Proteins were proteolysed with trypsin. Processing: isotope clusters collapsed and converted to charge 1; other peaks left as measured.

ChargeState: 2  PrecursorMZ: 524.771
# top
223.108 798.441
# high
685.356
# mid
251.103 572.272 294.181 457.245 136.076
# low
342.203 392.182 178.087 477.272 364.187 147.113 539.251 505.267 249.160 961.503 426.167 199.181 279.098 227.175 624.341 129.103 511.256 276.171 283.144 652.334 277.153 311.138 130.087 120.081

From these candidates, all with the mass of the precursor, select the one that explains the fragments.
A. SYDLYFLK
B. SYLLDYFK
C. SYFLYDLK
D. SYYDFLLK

Answer: B
Number of matched b and y ions: 4 for A, 10 for B, 5 for C and 4 for D.

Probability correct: 99%
Marked peaks:
120.081 immonium F
129.103 y1-18
130.087 y1-17
136.076 immonium Y
147.113 y1
199.181 LL-28 internal
223.108 a2
227.175 LL internal
251.103 b2
276.171 y2-18
277.153 y2-17
279.098 DY internal
283.144 YF-28 internal
294.181 y2
311.138 YF internal
342.203 LLD internal
364.187 b3
392.182 LDY internal
426.167 DYF internal
457.245 y3
477.272 b4
505.267 YLLD internal
539.251 LDYF internal
572.272 y4
685.356 y5
798.441 y6
961.503 y7